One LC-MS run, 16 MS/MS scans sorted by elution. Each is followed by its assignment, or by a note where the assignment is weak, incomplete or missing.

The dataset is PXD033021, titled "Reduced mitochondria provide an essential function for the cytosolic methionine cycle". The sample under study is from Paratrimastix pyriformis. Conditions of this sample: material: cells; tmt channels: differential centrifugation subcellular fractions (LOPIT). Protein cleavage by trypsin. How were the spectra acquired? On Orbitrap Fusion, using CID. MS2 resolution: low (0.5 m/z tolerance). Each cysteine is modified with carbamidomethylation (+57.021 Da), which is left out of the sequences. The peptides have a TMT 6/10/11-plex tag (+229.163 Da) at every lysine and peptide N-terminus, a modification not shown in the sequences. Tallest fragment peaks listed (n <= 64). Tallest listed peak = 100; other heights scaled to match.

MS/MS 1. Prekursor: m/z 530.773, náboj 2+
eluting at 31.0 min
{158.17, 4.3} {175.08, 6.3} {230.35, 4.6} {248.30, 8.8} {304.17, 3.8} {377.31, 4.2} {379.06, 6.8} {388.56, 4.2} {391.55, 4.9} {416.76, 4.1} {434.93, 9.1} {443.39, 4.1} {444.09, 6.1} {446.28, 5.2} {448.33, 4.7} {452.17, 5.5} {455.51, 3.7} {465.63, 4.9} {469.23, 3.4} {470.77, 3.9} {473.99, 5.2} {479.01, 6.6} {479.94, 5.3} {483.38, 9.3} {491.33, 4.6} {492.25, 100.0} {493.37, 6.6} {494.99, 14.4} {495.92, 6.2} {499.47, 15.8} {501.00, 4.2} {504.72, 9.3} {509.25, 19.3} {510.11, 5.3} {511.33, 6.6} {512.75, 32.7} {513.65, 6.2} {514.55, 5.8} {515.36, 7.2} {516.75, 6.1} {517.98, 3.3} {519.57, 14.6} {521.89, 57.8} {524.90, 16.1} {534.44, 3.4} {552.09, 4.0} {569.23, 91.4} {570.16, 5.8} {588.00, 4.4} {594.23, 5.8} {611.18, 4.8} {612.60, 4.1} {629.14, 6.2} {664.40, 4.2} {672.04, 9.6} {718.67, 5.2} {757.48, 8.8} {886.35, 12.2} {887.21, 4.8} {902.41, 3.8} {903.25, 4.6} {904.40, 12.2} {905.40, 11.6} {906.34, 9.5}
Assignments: 175.08 [y1]; 304.17 [y2]; 569.23 [y5]; 377.31 [b1]; 492.25 [b2]; 757.48 [b5]; 886.35 [b6]; 521.89 [p-H2O++]; 493.37 [b2 13C]; 570.16 [y5 13C]; 887.21 [b6 13C]
Assignment: FDGHAER
Probability correct: 40%

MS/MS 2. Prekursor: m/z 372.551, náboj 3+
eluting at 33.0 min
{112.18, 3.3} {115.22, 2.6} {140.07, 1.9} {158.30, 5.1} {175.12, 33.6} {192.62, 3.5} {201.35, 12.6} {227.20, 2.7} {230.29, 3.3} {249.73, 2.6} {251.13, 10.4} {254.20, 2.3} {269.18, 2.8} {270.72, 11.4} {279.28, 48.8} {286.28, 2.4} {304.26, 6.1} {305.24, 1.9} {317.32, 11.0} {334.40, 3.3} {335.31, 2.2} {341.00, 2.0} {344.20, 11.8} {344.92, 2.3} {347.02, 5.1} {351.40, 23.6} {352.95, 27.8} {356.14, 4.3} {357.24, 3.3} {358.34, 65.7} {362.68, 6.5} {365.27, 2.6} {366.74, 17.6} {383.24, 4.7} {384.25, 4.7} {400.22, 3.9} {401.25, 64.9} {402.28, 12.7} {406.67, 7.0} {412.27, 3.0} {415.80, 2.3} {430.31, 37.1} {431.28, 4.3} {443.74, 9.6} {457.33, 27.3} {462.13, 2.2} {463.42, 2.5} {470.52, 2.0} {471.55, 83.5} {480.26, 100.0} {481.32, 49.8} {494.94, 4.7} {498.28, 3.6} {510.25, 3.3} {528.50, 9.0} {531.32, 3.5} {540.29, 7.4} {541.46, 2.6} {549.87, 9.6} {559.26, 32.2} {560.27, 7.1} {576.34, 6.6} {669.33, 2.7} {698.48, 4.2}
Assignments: 175.12 [y1]; 304.26 [y2]; 401.25 [y3]; 201.35 [y3++]; 279.28 [y4++]; 400.22 [y6++]; 317.32 [b1]; 430.31 [b2]; 559.26 [b3]; 358.34 [b4++]; 471.55 [b6++]; 383.24 [y3-H2O]; 384.25 [y3-NH3]; 412.27 [b2-H2O]; 531.32 [a3]; 366.74 [p-H2O+++]; 431.28 [b2 13C]; 560.27 [b3 13C]
Assignment: SIERPER
Probability correct: 95%
Molecular formula: C44[13C]4H83N14[15N]O15
Explained intensity: 51%
Bonds covered: 6 of 6

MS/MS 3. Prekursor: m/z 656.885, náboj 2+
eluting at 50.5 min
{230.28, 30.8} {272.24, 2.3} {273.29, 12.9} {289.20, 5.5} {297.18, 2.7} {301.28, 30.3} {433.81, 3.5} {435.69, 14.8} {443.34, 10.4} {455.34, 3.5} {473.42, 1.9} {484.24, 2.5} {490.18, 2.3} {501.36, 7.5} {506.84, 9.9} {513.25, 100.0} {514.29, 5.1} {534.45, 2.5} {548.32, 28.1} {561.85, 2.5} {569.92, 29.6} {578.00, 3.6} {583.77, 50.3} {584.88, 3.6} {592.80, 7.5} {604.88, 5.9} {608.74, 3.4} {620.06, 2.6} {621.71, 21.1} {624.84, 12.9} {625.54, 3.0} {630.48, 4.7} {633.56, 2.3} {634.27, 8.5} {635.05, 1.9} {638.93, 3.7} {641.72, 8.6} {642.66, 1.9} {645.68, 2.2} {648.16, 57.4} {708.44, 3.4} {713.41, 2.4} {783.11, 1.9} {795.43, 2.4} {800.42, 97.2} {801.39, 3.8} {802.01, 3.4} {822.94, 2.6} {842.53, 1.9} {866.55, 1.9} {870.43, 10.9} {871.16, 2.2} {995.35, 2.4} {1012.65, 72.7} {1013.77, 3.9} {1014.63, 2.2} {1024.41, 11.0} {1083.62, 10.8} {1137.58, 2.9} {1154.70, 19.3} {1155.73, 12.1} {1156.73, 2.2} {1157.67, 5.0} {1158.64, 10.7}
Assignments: 443.34 [y4]; 800.42 [y5]; 1012.65 [y7]; 506.84 [y7++]; 301.28 [b1]; 513.25 [b3]; 870.43 [b4]; 435.69 [b4++]; 548.32 [b6++]; 583.77 [b7++]; 273.29 [a1]; 648.16 [p-H2O++]; 514.29 [b3 13C]; 801.39 [y5 13C]; 1013.77 [y7 13C]
Assignment: APDKPQAQ
Probability correct: 85%
Molecular formula: C52[13C]8H99N13[15N]2O17
Explained intensity: 63%
Bonds covered: 5 of 7

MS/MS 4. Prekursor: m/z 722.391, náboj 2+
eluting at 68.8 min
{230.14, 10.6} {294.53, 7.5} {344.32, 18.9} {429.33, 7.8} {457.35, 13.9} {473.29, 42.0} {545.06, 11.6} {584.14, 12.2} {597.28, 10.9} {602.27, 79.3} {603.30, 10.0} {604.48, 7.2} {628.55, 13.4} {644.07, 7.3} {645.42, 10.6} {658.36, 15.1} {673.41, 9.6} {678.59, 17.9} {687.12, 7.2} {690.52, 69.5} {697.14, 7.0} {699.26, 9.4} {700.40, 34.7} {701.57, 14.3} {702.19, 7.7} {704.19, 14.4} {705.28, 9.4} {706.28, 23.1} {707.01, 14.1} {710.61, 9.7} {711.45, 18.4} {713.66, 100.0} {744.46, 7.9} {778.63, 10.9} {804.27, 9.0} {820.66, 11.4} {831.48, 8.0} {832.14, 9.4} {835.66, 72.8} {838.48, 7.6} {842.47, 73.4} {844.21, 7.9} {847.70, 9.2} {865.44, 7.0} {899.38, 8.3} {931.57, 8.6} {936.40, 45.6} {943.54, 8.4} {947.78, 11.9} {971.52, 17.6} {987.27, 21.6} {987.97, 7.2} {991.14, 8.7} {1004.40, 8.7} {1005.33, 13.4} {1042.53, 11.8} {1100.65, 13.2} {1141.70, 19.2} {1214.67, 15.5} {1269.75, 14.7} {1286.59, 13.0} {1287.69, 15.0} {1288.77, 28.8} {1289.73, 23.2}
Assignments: 473.29 [y4]; 602.27 [y5]; 987.27 [y9]; 1100.65 [y10]; 344.32 [b1]; 457.35 [b2]; 628.55 [b4]; 842.47 [b6]; 971.52 [b7]; 1042.53 [b8]; 1141.70 [b9]; 1269.75 [b10]; 700.40 [y6-NH3]; 429.33 [a2]; 713.66 [p-H2O++]; 603.30 [y5 13C]; 701.57 [y6-NH3 13C]
Assignment: NIGNVDEAVQR
Probability correct: 95%
Molecular formula: C57[13C]4H103N18[15N]O21
Explained intensity: 42%
Bonds covered: 8 of 10

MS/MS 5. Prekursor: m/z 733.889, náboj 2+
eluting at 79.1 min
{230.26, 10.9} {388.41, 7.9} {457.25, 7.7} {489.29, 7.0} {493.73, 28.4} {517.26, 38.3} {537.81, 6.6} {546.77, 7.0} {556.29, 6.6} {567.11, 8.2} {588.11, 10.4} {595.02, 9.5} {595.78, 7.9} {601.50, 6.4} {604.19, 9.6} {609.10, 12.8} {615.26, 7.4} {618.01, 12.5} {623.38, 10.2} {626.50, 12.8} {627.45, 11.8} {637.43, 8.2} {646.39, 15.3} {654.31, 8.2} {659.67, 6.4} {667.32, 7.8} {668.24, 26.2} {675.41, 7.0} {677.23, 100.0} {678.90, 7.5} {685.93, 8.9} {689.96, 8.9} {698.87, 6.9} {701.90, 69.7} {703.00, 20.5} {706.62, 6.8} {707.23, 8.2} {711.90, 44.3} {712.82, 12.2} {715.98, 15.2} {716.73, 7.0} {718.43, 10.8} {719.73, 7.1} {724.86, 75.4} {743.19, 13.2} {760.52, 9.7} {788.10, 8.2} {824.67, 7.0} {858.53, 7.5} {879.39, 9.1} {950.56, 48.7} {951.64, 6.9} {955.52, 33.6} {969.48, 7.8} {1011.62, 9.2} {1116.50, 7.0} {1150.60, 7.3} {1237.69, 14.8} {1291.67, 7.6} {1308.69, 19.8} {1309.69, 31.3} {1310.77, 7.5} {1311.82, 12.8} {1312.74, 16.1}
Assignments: 707.23 [y6]; 950.56 [y8]; 1150.60 [y10]; 388.41 [b2]; 517.26 [b3]; 604.19 [b4]; 760.52 [b5]; 493.73 [b7++]; 618.01 [b9++]; 969.48 [b7-NH3]; 1116.50 [b8-NH3]; 489.29 [a3]; 724.86 [p-H2O++]; 951.64 [y8 13C]
Assignment: SAESRPEFTTI
Probability correct: 95%
Molecular formula: C61[13C]4H104N15[15N]O22
Explained intensity: 27%
Bonds covered: 7 of 10

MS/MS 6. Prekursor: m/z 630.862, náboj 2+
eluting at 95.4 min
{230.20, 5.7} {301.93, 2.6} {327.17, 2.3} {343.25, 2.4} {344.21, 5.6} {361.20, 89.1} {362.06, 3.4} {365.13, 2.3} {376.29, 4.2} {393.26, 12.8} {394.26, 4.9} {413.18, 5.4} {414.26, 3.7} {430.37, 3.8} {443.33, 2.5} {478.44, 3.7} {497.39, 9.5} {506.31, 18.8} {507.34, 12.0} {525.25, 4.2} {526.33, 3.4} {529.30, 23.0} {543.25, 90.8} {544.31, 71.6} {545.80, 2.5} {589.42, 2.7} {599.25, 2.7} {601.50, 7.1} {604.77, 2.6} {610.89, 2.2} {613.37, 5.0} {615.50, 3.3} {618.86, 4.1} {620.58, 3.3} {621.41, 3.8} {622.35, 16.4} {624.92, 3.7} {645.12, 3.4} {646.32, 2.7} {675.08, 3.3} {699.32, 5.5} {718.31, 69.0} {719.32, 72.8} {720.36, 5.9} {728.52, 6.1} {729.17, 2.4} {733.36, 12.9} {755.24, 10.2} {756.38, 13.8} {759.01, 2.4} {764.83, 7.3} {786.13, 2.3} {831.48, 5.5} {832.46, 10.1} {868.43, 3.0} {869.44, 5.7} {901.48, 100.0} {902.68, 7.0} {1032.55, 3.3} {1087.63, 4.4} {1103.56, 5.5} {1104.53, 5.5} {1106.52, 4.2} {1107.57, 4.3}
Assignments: 543.25 [y5]; 755.24 [y7]; 868.43 [y8]; 393.26 [b1]; 506.31 [b2]; 718.31 [b4]; 831.48 [b5]; 413.18 [y4-NH3]; 525.25 [y5-H2O]; 365.13 [a1]; 394.26 [b1 13C]
Assignment: YLPDLPASR
Probability correct: 40%

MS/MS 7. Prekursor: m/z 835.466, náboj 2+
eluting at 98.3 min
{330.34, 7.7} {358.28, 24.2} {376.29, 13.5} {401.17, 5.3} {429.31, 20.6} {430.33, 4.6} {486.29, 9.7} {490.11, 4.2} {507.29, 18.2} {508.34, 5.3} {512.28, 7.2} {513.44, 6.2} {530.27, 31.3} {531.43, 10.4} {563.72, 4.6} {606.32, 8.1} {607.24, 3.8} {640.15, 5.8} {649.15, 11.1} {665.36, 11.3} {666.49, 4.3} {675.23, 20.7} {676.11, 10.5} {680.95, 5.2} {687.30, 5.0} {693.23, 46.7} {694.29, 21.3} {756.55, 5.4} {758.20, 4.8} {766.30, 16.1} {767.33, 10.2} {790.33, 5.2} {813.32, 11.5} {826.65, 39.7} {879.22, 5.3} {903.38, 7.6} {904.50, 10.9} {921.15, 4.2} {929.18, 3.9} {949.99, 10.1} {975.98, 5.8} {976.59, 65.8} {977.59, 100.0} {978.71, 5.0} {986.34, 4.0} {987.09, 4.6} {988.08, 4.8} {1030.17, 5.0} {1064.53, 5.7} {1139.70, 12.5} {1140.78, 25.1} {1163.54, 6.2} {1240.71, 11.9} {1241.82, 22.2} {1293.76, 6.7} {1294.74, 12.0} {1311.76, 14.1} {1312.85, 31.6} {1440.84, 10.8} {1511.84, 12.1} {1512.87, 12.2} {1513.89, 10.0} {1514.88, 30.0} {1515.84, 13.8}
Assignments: none made
Assignment: no peptide assigned

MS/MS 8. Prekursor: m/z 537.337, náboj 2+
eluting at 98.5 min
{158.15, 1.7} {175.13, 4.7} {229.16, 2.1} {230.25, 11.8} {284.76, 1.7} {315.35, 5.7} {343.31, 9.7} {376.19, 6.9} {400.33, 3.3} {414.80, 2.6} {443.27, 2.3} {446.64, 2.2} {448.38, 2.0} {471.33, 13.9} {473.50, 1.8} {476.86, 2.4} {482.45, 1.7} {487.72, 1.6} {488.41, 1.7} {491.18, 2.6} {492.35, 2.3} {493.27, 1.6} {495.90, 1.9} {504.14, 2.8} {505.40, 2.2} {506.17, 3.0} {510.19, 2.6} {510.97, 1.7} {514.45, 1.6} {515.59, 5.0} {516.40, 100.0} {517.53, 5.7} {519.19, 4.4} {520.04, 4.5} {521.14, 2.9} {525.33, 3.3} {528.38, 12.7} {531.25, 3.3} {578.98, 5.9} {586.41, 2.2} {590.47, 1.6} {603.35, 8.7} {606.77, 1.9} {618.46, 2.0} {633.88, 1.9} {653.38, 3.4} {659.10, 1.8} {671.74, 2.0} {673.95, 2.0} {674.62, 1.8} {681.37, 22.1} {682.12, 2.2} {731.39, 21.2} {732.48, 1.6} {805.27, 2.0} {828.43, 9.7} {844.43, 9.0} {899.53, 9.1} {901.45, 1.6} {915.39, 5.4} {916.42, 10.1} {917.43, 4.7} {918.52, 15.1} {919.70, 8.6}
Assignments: 175.13 [y1]; 603.35 [y5]; 731.39 [y7]; 343.31 [b1]; 400.33 [b2]; 471.33 [b3]; 681.37 [b5]; 828.43 [b6]; 899.53 [b7]; 229.16 [y2-NH3]; 376.19 [y3-NH3]; 586.41 [y5-NH3]; 315.35 [a1]; 443.27 [a3]; 528.38 [p-H2O++]; 732.48 [y7 13C]
Assignment: LGAPIFAR
Probability correct: 98%
Molecular formula: C48[13C]4H85N12[15N]O11
Explained intensity: 34%
Bonds covered: 6 of 7

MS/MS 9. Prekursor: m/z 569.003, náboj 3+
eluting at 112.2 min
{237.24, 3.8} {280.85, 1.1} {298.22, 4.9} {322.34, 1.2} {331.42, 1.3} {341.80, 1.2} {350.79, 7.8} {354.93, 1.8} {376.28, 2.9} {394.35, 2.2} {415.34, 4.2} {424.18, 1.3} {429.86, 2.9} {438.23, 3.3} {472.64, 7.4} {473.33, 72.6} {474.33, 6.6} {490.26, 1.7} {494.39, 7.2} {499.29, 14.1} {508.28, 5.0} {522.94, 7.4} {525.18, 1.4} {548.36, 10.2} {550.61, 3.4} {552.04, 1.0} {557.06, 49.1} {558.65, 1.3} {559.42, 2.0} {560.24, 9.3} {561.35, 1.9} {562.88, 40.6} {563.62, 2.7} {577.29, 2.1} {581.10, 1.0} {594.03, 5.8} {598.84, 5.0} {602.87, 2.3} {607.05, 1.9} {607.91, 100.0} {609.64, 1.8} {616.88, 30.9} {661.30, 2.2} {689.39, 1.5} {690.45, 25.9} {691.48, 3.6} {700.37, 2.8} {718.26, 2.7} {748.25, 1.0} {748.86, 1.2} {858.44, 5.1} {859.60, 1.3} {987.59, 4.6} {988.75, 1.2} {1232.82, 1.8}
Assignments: 376.28 [y1]; 473.33 [y2]; 237.24 [y2++]; 560.24 [y3]; 661.30 [y4]; 987.59 [y7]; 494.39 [y7++]; 718.26 [b4]; 522.94 [b7++]; 616.88 [b9++]; 700.37 [b4-H2O]; 607.91 [b9-H2O++]; 690.45 [a4]; 562.88 [p-H2O+++]; 474.33 [y2 13C]; 561.35 [y3 13C]; 988.75 [y7 13C]
Assignment: RACTAVRTSPK
Probability correct: 65%

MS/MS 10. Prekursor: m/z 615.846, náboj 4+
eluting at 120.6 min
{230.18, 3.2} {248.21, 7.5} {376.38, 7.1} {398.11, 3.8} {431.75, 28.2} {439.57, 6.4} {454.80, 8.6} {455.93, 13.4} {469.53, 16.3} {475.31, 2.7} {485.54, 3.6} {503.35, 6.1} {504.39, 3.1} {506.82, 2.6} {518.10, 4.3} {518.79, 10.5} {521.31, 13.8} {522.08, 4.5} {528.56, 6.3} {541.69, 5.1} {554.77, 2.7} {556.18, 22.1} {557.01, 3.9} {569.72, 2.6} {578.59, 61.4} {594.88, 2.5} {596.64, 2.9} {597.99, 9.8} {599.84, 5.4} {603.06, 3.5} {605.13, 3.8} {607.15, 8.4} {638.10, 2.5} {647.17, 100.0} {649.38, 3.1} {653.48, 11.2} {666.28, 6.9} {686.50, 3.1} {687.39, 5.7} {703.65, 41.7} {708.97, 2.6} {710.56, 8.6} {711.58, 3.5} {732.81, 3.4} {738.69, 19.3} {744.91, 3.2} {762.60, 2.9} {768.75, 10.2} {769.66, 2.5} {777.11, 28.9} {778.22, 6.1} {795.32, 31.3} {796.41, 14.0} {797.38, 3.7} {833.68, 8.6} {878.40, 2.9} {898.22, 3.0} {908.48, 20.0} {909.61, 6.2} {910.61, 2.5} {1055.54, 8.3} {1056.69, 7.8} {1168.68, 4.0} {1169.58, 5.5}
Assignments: none made
Assignment: no confident match

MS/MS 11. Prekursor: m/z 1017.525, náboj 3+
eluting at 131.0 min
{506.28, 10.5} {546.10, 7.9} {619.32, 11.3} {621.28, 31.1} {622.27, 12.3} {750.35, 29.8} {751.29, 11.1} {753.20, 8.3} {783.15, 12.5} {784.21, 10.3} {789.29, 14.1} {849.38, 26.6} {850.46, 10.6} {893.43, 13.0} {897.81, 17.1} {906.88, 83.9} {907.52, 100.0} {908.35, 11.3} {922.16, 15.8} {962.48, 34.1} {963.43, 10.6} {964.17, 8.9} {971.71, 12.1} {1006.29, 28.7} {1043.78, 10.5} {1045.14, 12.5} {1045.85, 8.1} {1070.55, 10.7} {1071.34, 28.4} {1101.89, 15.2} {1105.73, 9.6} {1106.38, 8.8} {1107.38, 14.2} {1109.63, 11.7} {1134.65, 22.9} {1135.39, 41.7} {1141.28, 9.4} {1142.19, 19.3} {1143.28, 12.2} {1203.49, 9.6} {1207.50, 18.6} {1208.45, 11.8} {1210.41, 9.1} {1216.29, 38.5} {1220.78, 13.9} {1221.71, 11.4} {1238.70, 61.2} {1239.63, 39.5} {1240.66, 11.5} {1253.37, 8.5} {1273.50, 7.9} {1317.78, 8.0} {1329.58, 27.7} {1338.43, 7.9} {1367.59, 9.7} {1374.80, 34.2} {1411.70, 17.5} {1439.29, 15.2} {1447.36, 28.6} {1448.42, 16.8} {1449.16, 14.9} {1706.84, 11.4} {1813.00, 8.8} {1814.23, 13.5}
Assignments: 546.10 [y4]; 789.29 [y6]; 1813.00 [y13]; 906.88 [y13++]; 971.71 [y14++]; 1045.14 [y15++]; 1101.89 [y16++]; 1273.50 [y19++]; 506.28 [b2]; 621.28 [b3]; 750.35 [b4]; 849.38 [b5]; 962.48 [b6]; 1109.63 [b7]; 1238.70 [b8]; 1253.37 [b17++]; 1142.19 [y17-H2O++]; 1317.78 [b9-H2O]; 622.27 [b3 13C]; 751.29 [b4 13C]; 850.46 [b5 13C]; 963.43 [b6 13C]; 1239.63 [b8 13C]
Assignment: FEDEVLFEPPLTKEENEIEER
Probability correct: 98%
Molecular formula: C131[13C]8H214N28[15N]2O46
Explained intensity: 40%
Bonds covered: 9 of 20

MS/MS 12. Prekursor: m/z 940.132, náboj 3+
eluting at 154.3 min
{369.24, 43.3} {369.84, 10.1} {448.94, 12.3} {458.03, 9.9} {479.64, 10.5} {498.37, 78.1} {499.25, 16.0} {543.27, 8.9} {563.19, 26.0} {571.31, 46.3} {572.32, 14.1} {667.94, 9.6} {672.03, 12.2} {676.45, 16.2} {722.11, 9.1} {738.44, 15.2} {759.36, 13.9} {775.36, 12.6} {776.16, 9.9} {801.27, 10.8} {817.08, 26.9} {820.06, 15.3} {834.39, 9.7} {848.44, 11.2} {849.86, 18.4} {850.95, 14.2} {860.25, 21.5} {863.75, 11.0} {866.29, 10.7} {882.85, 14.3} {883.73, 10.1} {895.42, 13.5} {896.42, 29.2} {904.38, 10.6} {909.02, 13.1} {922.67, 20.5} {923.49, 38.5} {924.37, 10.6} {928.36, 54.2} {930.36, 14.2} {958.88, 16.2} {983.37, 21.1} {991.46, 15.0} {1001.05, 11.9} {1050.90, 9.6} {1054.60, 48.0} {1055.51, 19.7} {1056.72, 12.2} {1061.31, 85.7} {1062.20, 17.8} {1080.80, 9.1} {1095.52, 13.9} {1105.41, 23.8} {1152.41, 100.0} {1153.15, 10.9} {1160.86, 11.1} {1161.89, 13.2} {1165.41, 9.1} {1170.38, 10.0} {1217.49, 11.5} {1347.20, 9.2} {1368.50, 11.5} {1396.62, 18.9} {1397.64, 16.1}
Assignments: 369.24 [y3]; 498.37 [y4]; 834.39 [y14++]; 882.85 [y15++]; 571.31 [b3]; 896.42 [b6]; 983.37 [b7]; 1054.60 [b8]; 722.11 [b11++]; 1061.31 [b17++]; 1095.52 [b18-H2O++]; 1152.41 [b19-H2O++]; 543.27 [a3]; 499.25 [y4 13C]; 572.32 [b3 13C]; 1055.51 [b8 13C]
Assignment: DLLPEVSAPMCQFMSNASIEPPR
Probability correct: 90%
Molecular formula: C119[13C]4H197N30[15N]O38S3
Explained intensity: 44%
Bonds covered: 9 of 22

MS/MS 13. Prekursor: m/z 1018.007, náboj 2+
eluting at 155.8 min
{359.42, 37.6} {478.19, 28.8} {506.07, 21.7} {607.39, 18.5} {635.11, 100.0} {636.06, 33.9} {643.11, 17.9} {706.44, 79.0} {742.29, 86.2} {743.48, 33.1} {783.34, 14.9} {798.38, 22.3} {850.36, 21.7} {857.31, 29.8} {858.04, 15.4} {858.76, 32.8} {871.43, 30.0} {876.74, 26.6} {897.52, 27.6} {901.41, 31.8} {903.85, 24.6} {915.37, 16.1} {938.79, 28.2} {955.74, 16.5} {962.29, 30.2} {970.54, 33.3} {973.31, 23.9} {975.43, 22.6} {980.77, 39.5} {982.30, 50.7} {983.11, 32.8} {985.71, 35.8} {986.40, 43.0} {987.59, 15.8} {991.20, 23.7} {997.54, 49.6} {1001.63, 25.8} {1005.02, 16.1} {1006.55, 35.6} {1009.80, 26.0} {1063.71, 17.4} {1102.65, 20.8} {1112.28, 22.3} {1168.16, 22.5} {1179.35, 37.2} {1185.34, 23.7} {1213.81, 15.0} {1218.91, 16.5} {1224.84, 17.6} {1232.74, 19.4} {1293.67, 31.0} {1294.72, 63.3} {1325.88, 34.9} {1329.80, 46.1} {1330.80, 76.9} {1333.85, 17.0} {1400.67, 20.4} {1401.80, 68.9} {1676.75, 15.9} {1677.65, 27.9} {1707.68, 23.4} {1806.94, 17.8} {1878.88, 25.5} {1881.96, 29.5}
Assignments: 742.29 [y6]; 857.31 [y7]; 1232.74 [y10]; 1329.80 [y11]; 1400.67 [y12]; 1676.75 [y14]; 359.42 [b1]; 635.11 [b3]; 706.44 [b4]; 1063.71 [b7]; 1293.67 [b9]; 607.39 [a3]; 636.06 [b3 13C]; 743.48 [y6 13C]
Assignment: EFEAPFLDDVSAFYR
Probability correct: 90%
Molecular formula: C93[13C]4H136N19[15N]O28
Explained intensity: 28%
Bonds covered: 7 of 14

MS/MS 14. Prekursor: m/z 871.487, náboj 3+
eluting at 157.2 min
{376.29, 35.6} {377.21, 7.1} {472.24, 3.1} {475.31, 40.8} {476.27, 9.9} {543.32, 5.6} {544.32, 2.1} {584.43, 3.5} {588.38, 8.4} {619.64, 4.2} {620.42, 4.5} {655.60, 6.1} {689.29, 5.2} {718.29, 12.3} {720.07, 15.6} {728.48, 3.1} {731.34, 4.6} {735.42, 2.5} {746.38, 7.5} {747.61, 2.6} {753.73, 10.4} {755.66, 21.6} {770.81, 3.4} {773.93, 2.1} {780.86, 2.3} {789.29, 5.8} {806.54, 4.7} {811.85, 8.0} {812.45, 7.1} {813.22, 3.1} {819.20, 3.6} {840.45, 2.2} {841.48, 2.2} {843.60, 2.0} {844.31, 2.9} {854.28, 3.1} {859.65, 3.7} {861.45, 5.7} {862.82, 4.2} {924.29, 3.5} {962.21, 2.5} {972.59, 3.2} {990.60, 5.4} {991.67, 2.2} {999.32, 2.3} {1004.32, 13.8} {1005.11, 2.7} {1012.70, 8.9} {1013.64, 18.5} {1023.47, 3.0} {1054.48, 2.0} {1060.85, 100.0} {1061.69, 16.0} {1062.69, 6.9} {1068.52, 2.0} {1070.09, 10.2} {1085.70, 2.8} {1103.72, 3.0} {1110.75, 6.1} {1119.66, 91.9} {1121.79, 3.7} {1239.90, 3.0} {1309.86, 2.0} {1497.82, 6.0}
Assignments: none made
Assignment: no reliable match

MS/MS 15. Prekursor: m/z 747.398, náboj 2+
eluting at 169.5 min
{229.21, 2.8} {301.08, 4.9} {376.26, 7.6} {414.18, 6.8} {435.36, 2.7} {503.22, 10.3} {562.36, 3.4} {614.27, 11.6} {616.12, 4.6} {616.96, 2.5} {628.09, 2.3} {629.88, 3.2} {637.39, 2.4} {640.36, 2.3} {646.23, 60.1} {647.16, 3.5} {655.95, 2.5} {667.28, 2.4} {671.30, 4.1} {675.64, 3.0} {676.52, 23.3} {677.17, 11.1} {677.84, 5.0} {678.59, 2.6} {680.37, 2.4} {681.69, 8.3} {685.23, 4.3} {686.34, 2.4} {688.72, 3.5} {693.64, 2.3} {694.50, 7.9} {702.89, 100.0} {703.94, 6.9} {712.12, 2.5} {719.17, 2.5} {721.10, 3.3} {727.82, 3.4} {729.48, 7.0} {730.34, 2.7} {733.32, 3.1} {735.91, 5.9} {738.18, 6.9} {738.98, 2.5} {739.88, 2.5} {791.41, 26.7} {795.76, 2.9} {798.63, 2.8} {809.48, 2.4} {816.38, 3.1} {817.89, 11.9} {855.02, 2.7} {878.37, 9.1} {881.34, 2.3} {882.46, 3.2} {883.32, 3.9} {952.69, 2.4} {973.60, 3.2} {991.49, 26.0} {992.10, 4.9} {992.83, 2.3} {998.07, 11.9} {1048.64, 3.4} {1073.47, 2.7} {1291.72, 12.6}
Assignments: 503.22 [y5]; 816.38 [y8]; 791.41 [b4]; 878.37 [b5]; 991.49 [b6]; 1048.64 [b7]; 1291.72 [b9]; 685.23 [y7-H2O]
Assignment: DFWLSIGNEIA
Probability correct: 80%

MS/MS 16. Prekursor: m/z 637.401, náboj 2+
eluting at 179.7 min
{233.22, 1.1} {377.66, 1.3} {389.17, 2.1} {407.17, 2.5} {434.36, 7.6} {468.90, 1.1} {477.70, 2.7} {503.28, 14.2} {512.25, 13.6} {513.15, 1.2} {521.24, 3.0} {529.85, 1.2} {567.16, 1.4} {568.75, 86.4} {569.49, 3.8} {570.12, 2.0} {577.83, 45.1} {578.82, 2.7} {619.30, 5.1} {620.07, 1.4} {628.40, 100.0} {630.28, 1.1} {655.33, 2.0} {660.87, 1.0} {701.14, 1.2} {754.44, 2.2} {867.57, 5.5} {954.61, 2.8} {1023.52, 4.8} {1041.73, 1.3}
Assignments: none made
Assignment: no confident match